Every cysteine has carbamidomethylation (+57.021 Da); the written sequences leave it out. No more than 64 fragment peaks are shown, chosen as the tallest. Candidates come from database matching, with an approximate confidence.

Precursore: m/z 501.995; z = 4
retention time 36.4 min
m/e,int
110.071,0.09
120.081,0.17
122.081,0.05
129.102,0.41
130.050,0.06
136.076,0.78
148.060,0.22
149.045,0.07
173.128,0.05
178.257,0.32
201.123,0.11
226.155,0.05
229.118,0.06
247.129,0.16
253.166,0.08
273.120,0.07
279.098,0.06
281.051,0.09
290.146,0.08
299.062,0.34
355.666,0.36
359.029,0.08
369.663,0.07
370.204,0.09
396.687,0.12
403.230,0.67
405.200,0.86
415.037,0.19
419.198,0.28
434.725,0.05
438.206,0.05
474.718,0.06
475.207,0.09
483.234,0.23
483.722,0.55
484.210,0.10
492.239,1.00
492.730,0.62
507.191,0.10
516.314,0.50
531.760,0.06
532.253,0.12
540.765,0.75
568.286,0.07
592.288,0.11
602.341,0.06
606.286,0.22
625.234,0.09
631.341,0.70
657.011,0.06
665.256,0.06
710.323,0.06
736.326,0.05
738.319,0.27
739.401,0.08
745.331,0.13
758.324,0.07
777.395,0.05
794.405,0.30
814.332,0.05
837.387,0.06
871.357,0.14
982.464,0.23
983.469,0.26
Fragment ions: 110.071 immonium H, 120.081 immonium F, 136.076 immonium Y, 201.123 DI-CO internal, 229.118 DI internal, 273.120 y2-NH3, 279.098 YD internal, 290.146 y2, 370.204 b6++, 403.230 y3, 434.725 b7++, 483.234 b8-H2O++, 483.722 b8-NH3++, 492.239 b8++, 507.191 DPMY internal, 516.314 y4, 531.760 b9-H2O++, 532.253 b9-NH3++, 540.765 b9++, 602.341 b5, 606.286 b10++, 631.341 y5, 736.326 b12-H2O++, 739.401 b6, 745.331 b12++, 794.405 y6, 983.469 b8
Shortlist:
1. QFRVAHEDPMYDIIRD 99%
Elemental formula: C88H133N25O27S
Monoisotopic mass: 2003.9523 Da
From protein: Retinitis pigmentosa 9 protein (RP9, Q8TA86)
Organism: Homo sapiens
Termini: one end was not made by the enzyme
Order not shown by the fragments: Q1-A5, R15-D16

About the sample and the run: Sample: Homo sapiens. HA/SBP-tagged ACAD10 affinity-purified from HepG2 lysate with anti-HA or streptavidin beads; S-Trap digestion with trypsin/LysC; nano-LC reversed-phase C18 gradient; Orbitrap Fusion Lumos DDA with HCD, Orbitrap MS1/MS2; Proteome Discoverer Sequest search. Experimental condition: material: cell lysate affinity pull-down; extract: anti-HA pull-down. Mass spectrometer: Orbitrap Fusion Lumos. Fragmentation method: HCD.